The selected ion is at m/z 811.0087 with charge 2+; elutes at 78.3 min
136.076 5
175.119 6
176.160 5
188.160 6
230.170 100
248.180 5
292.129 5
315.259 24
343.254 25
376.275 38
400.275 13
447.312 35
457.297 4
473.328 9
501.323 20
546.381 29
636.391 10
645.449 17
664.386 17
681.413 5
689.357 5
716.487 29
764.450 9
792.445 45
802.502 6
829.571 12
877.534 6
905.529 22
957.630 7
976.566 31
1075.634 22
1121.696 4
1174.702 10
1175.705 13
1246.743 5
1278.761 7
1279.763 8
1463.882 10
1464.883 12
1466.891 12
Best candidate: (+229.16)-IGTYQIAVVAK(+229.16) (confidence 0.99)
Molecular formula: C70[13C]8H131N15[15N]2O19; Theoretical neutral mass: 1620.0016 Da; Share of listed intensity explained: 88%; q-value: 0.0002; Source protein: Methylthioribose-1-phosphate isomerase (CG11334, Q9V9X4); Residues: 266-276; Order taken from the database: none
Identified fragments: 230.170 = intact tag, 792.445 = b5, 376.275 = y1, 447.312 = y2, 976.566 = b7, 716.487 = y5, 546.381 = y3, 343.254 = b1, 315.259 = a1, 905.529 = b6, 1075.634 = b8, 501.323 = b3, 645.449 = y4, 664.386 = b4, 400.275 = b2, 1175.705 = b9 isotope, 829.571 = y6, 1174.702 = b9, 636.391 = a4, 764.450 = a5, 473.328 = a3, 1279.763 = y10 isotope, 957.630 = y7, 1278.761 = y10, 802.502 = precursor-NH3++, 877.534 = a6, 292.129 = internal-YQ, 136.076 = imm(Y)

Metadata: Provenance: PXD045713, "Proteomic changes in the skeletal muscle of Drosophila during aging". Organism(s): Drosophila melanogaster. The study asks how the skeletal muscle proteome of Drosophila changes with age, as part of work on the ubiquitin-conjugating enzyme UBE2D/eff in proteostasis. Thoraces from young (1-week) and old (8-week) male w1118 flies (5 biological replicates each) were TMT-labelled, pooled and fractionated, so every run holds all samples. Sample conditions: run type: fraction series; strain: w1118; material: thorax (skeletal muscle), male; mixed conditions: age 1 week and 8 weeks; fraction: 11. Proteins were digested with trypsin. Acquisition: HCD on Orbitrap Fusion.